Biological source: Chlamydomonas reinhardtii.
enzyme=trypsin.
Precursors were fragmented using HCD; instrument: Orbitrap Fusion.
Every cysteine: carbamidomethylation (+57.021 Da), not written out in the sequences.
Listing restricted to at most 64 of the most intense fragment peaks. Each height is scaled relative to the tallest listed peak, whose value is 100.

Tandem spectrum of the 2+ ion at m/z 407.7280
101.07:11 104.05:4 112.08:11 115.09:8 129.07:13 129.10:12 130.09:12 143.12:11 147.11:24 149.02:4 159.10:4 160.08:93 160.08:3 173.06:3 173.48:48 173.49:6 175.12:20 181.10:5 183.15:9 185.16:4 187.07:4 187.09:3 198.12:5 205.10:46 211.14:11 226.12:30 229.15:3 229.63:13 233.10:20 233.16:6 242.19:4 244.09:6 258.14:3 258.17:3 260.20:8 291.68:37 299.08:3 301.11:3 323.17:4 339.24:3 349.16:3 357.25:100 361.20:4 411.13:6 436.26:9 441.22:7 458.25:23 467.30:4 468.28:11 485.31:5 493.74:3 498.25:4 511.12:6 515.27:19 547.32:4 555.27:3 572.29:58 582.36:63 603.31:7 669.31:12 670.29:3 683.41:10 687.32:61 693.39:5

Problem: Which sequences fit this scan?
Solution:
1) MTPQPLK	high

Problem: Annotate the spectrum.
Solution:
y1	147.11
y2	260.20
y3	357.25
y4	485.31
y5	582.36
y5^2+	291.68
y6	683.41
b2	233.10
y1-18	129.10
y1-17	130.09
y2-18	242.19
y3-18	339.24
y4-18	467.30
y4-17	468.28
a2	205.10
int(PQP)	323.17
int(PQPL)	436.26
imm Q	101.07
imm M	104.05
Another precursor seems to contribute: GADGGPWR/2 at m/z 408.19, with b2 129.07, y1 175.12, b3 244.09, b4 301.11, y2 361.20, y3 458.25, y4 515.27, y5 572.29, y6 687.32